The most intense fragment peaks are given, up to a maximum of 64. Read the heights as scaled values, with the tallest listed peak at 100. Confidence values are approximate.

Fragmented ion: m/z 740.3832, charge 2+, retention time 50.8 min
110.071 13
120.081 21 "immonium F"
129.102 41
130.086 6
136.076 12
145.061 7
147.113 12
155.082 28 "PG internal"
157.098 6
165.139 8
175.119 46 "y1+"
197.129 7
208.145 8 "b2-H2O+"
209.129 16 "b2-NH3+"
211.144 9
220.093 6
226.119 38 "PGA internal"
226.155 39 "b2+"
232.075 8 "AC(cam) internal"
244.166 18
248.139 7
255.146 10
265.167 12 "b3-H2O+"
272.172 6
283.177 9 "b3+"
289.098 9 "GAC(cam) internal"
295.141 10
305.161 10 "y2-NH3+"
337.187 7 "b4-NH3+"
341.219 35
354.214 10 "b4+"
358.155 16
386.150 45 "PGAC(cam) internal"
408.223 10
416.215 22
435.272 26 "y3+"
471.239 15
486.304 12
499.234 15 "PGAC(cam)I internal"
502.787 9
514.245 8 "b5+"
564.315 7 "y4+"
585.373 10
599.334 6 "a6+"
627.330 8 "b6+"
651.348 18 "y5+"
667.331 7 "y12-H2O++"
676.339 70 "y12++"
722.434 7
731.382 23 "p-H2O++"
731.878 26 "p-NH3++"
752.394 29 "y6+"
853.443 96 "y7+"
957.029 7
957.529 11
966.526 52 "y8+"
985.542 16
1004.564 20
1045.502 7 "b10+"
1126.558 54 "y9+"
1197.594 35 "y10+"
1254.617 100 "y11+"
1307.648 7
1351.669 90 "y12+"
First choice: KPGAC(cam)ITTSELFR
Posterior probability: 99%
Other possibilities: nothing close
Modifications: carbamidomethylation on C5
Monoisotopic mass: 1478.7551 Da
Mass error: -2.2 ppm
Protein's organism: Homo sapiens
Precursor neutral mass: 1478.752 Da
Order not shown by the fragments: L11-F12

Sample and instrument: Origin (species): Homo sapiens. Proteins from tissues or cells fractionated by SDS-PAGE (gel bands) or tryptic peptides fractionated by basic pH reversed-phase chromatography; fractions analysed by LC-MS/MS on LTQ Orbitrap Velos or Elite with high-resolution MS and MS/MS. The enzyme used for digestion was trypsin. Ion dissociation was performed by HCD.